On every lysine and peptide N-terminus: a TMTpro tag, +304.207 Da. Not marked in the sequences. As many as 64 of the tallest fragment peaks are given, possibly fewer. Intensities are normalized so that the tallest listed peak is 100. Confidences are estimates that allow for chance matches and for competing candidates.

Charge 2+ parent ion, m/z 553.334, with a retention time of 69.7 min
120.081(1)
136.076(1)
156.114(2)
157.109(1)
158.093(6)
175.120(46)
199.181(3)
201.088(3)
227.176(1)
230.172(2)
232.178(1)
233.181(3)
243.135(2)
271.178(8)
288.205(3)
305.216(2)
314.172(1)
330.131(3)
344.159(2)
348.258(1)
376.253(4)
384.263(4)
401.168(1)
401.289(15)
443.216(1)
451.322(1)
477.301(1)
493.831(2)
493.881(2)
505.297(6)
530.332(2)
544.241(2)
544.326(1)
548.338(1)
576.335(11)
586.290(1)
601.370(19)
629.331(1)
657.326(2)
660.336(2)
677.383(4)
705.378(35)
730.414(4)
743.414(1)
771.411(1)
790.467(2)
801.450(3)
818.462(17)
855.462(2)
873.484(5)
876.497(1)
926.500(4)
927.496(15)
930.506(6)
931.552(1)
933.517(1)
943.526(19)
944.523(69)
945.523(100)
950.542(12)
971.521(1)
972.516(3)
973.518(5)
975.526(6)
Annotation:
mz,ion
175.120,y1 +R
288.205,y2 +L
401.289,y3 +L
530.332,y4 +E
601.370,y5 +A
730.414,y6 +E
376.253,b1 +A
505.297,b2 +E
576.335,b3 +A
705.378,b4 +E
818.462,b5 +L
931.552,b6 +L
157.109,y1-H2O
158.093,y1-NH3
271.178,y2-NH3
384.263,y3-NH3
348.258,a1
477.301,a2
548.338,a3
677.383,a4
790.467,a5
544.326,prec-H2O++
314.172,int AEL
330.131,int EAE
443.216,int EAEL
305.216,intact tag
Top candidate: AEAELLR
Confidence: very strong
Runners-up: none
Modifications: only the fixed ones; Calculated mass: 1104.6464 Da; Matched intensity: 41%; Taxon: Mus musculus; Precursor neutral mass: 1104.653 Da; Order not fixed by the main ion series: none

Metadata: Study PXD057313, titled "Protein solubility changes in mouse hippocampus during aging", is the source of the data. Sample source (organism): Mus musculus. Cleavage enzyme: trypsin. Spectra were acquired by HCD fragmentation; the instrument was Orbitrap Exploris 480.